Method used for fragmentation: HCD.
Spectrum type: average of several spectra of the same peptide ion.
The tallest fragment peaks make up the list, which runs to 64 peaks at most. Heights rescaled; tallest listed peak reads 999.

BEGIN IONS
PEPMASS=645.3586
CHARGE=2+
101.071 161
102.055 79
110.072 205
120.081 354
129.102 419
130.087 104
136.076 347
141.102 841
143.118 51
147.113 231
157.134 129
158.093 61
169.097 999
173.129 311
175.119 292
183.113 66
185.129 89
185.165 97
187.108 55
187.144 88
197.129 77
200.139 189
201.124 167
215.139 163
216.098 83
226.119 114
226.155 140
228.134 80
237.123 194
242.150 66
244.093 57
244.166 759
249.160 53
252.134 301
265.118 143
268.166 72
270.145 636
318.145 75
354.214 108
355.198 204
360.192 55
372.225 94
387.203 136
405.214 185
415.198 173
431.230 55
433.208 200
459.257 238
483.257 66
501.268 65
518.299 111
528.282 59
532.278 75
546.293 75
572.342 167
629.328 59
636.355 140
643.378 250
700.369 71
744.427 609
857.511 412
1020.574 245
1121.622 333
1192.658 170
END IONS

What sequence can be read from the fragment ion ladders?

The precursor ion (m/z 645.3586, charge 2+) has a neutral mass of 1288.703 Da.

Series: y; read from: C-terminus; start: water plus a proton (19.018):
y1 147.113: +128.095 = K
y2 244.166: +97.053 = P
y3 372.225: +128.059 = Q
y4 459.257: +87.032 = S
y5 572.342: +113.085 = L/I
y6 643.378: +71.036 = A
y7 744.427: +101.049 = T
y8 857.511: +113.084 = L/I
y9 1020.574: +163.063 = Y
y10 1121.622: +101.048 = T
y11 1192.658: +71.036 = A
From the last y ion to the whole peptide (MH+): 97.05 = P

b series, read from the N-terminus, starting from a proton (1.007):
b2 169.097: +168.090 = a gap, perhaps A + P
b3 270.145: +101.048 = T
b4 433.208: +163.063 = Y
b5 546.293: +113.085 = L/I

The peptide that matches is PATYLTALSQPK, with a calculated mass of 1288.703 Da. The mass differences alone cannot distinguish L from I.

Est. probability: 99%
Matched peaks: 101.071 -> imm Q, 129.102 -> y1-H2O, 130.087 -> y1-NH3, 136.076 -> imm Y, 141.102 -> a2, 147.113 -> y1, 157.134 -> internal AL-CO, 169.097 -> b2, 173.129 -> internal LS-CO, 183.113 -> internal LS-H2O, 185.129 -> internal AL, 187.144 -> internal LT-CO, 197.129 -> internal LT-H2O, 201.124 -> internal LS, 215.139 -> internal LT, 216.098 -> internal SQ, 226.119 -> internal QP, 226.155 -> y2-H2O, 237.123 -> internal TY-CO, 242.150 -> a3, 244.166 -> y2, 252.134 -> b3-H2O, 265.118 -> internal TY, 270.145 -> b3, 354.214 -> y3-H2O, 355.198 -> y3-NH3, 372.225 -> y3, 405.214 -> a4, 415.198 -> b4-H2O, 433.208 -> b4, 459.257 -> y4, 518.299 -> a5, 528.282 -> b5-H2O, 546.293 -> b5, 572.342 -> y5, 629.328 -> b6-H2O, 636.355 -> prec-H2O++, 643.378 -> y6, 700.369 -> b7-H2O, 744.427 -> y7, 857.511 -> y8, 1020.574 -> y9, 1121.622 -> y10, 1192.658 -> y11